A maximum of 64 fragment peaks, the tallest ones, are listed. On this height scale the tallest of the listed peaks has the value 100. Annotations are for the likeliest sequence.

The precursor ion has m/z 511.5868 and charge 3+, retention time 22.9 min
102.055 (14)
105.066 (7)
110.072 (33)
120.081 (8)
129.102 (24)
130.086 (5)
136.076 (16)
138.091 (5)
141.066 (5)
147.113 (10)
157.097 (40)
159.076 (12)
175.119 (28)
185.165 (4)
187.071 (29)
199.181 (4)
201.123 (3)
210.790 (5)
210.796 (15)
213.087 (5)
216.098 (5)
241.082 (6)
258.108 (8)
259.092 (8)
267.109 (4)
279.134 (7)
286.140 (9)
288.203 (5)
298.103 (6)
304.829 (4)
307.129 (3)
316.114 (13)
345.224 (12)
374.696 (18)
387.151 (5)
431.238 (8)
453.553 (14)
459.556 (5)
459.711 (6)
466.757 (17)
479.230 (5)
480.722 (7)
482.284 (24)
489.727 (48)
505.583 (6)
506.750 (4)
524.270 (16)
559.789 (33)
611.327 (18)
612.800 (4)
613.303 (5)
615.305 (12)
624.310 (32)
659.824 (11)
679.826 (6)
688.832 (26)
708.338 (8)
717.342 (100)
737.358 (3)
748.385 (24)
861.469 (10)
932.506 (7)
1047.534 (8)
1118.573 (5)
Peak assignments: 102.055 = imm. E, 110.072 = imm. H, 129.102 = a2, 157.097 = b2, 159.076 = int. GE-CO, 175.119 = y1, 187.071 = int. GE, 241.082 = int. EE-H2O, 258.108 = int. ADA, 259.092 = int. EE, 267.109 = int. HE, 286.140 = b3, 288.203 = y2, 298.103 = int. GEE-H2O, 316.114 = int. GEE, 345.224 = y3, 374.696 = y6++, 387.151 = int. GEEA, 431.238 = y7++, 459.556 = y12+++, 466.757 = y8++, 482.284 = y4, 505.583 = p-H2O+++, 524.270 = y9++, 559.789 = y10++, 611.327 = y5, 615.305 = y11-H2O++, 624.310 = y11++, 679.826 = b13++, 688.832 = y12++, 708.338 = y13-H2O++, 717.342 = y13++, 748.385 = y6, 861.469 = y7, 932.506 = y8, 1047.534 = y9, 1118.573 = y10
Top candidate: VGEEADALHEHGIR (almost certain)
Calculated mass: 1531.7379 Da; Precursor mass error: +0.4 ppm; Explained intensity: 74%; Protein: Uroporphyrinogen-III C-methyltransferase (nasF, P42437); Residues: 100-113; Measured neutral mass: 1531.739 Da; Order not fixed by the main ion series: none

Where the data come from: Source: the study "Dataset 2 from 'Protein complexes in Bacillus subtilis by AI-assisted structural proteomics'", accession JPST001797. The specimen is from Bacillus subtilis subsp. subtilis str. 168. Sample details: strain: 168; material: cell debris (insoluble fraction); treatment: in-cell crosslinking with DSSO; fraction: SCX 14. The enzyme used for digestion was trypsin. Measurements were performed with Q Exactive HF as the instrument.